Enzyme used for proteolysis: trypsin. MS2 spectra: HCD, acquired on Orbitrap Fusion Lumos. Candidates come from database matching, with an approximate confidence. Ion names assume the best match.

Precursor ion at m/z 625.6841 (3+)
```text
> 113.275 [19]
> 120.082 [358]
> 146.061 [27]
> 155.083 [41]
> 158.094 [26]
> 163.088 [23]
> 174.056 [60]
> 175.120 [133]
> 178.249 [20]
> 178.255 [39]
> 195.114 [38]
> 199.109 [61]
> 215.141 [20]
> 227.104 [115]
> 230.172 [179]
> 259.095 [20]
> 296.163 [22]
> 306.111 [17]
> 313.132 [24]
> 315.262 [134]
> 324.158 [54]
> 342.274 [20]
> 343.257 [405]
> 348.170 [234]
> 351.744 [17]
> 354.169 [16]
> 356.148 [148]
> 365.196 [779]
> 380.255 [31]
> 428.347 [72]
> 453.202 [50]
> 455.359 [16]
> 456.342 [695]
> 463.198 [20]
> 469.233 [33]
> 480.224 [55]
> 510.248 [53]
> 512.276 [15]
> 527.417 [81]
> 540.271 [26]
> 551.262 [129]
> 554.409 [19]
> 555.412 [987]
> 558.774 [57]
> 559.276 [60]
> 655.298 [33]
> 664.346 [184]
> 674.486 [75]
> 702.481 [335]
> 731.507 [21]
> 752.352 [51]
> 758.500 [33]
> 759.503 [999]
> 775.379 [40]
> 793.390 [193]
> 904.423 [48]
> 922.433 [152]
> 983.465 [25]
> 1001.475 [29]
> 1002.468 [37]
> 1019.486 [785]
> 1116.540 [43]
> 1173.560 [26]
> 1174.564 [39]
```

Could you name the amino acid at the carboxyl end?
Arginine (R)

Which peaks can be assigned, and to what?
immonium F	120.082
internal GP	155.083
y1-NH3	158.094
y1	175.120
internal PP	195.114
internal PE-CO	199.109
internal PE	227.104
whole tag	230.172
internal EE	259.095
internal DW(kyn)	306.111
a1	315.262
internal PPE	324.158
b1	343.257
y2-NH3	348.170
internal PEE	356.148
y2	365.196
a2	428.347
internal PPEE	453.202
b2	456.342
y3-NH3	463.198
internal PEEL	469.233
y3	480.224
y8++	510.248
a3	527.417
internal PEELA	540.271
y4	551.262
b3	555.412
y9++	558.774
y9++ M+1	559.276
internal PEELAD	655.298
y5	664.346
a4	674.486
b4	702.481
a5	731.507
b5	759.503
y6-H2O	775.379
y6	793.390
y7-H2O	904.423
y7	922.433
y8-H2O	1001.475
y8-NH3	1002.468
y8	1019.486
y9	1116.540
y10	1173.560

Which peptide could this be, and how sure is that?
(tmt)-IIVFGPPEELADW(kyn)R (high)

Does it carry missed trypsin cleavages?
Missed sites: 0.